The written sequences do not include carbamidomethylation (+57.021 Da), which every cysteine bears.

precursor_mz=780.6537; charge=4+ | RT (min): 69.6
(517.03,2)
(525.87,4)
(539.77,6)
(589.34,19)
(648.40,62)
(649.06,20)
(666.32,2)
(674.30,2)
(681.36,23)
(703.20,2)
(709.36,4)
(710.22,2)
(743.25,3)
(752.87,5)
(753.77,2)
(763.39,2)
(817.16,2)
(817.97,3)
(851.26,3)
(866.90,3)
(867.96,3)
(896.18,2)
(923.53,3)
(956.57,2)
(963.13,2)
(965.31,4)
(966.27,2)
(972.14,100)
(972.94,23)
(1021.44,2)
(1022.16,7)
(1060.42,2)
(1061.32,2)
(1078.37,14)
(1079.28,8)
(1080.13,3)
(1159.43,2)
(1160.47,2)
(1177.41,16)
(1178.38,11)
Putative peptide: TTVGVAYAAKNVVSQFVSSMSASADVLAMSK
Assignment confidence: 0.75
Other candidates: something unlisted (0.25)
Measured neutral mass: 3118.586 Da
Peak identities:
- y6, 648.40
- b14++, 681.36
- y18++, 923.53
- b7-H2O, 674.30

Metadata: Enzyme: trypsin. The method of fragmentation was CID. Expect fragment mass errors of up to 0.5 m/z.